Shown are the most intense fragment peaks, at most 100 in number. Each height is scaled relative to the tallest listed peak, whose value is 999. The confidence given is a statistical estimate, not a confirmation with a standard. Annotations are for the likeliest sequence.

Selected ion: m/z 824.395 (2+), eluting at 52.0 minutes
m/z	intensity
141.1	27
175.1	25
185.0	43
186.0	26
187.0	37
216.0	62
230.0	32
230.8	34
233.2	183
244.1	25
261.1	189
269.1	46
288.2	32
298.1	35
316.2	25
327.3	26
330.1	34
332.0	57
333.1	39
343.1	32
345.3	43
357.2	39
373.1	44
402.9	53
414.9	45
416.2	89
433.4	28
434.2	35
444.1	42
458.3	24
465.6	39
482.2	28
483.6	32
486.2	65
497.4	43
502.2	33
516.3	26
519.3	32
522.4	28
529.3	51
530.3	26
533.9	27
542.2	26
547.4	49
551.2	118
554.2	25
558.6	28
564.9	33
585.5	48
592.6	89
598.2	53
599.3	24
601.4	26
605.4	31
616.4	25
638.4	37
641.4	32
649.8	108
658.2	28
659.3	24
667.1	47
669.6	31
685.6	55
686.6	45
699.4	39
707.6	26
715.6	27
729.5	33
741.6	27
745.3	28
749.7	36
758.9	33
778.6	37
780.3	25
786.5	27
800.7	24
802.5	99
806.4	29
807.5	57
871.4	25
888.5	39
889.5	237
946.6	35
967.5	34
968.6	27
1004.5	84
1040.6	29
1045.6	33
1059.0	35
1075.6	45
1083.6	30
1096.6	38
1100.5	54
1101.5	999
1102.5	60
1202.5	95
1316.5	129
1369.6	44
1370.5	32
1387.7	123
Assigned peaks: y1 +R[Label:13C(6)15N(4)] at 185.0; y2 +M at 316.2; y3 +G at 373.1; y4 +L at 486.2; y5 +V at 585.5; y6 +C[Carbamidomethyl] at 745.3; y7 +G at 802.5; y8 +S at 889.5; y9 +D at 1004.5; y10 +P at 1101.5; y10++ at 551.2; y11 +T at 1202.5; y12 +N at 1316.5; y13 +A at 1387.7; b2 +IF at 261.1; b5 +ANT at 547.4; y8-H2O at 871.4; y10-H2O at 1083.6; y12-H2O++ at 649.8; y13-H2O at 1369.6; b5-H2O at 529.3; a2 at 233.2; a5 at 519.3; a6 at 616.4; y10 M+1 at 1102.5
Candidate: IFANTPDSGC[Carbamidomethyl]VLGMR[Label:13C(6)15N(4)]
Conf.: 99%
Other possibilities: none
Molecular formula: C63[13C]6H112N16[15N]4O22S2 | Theoretical neutral mass: 1646.7784 Da | Intensity explained: 52% | Cleavages seen: 13 of 14 | Protein: ATP-dependent 6-phosphofructokinase, muscle type (PFKM, P08237) | Organism: Homo sapiens | Neutral mass: 1646.775 Da

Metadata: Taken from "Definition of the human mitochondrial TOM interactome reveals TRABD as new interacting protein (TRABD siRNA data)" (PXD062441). The sample was obtained from Homo sapiens. The sample: strain: HEK293 Flp-In T-REx; material: whole cell lysate; medium: SILAC DMEM high glucose with 10% dialyzed FBS; time: 72 h after siRNA transfection; silac mix: TRABD siRNA versus non-targeting siRNA. Enzyme: trypsin. The instrument was Orbitrap Ascend, and the fragmentation method was HCD. Fragment masses are of low resolution, good to about 0.5 m/z.